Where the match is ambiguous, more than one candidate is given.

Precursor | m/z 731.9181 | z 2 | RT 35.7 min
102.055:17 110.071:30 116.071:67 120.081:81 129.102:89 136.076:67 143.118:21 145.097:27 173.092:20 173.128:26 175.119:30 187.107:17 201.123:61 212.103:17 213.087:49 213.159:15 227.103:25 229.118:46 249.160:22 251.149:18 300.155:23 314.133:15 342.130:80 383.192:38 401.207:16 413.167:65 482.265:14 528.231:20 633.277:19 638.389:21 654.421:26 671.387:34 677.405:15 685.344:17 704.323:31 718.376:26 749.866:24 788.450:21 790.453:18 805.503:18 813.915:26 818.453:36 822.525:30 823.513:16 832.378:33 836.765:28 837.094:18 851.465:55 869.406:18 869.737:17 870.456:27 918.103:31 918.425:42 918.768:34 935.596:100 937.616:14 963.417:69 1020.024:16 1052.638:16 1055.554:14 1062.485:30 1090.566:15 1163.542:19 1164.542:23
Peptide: ALLKDLPALPDEAP (fairly high)
Mods: none
Calculated mass: 1461.8079 Da
Matched intensity: 16%
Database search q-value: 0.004
Protein: Uncharacterized protein (Amuc_1128, B2UR69)
Protein positions: 74-87
Species: Akkermansia muciniphila
Precursor neutral mass: 1461.822 Da
Explained peaks: {"102.055": "imm E", "116.071": "y1", "187.107": "y2", "413.167": "y4-H2O", "528.231": "y5", "654.421": "b6", "935.596": "b9"}

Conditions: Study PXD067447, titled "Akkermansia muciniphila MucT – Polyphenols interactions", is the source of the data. Organism: Akkermansia muciniphila ATCC BAA-835. Experimental condition: strain: MucT (ATCC BAA-835); material: cells; medium: basal medium; treatment: vehicle control; time: 12 h. The proteins were cleaved with trypsin. MS2 spectra: HCD, acquired on Orbitrap Exploris 480.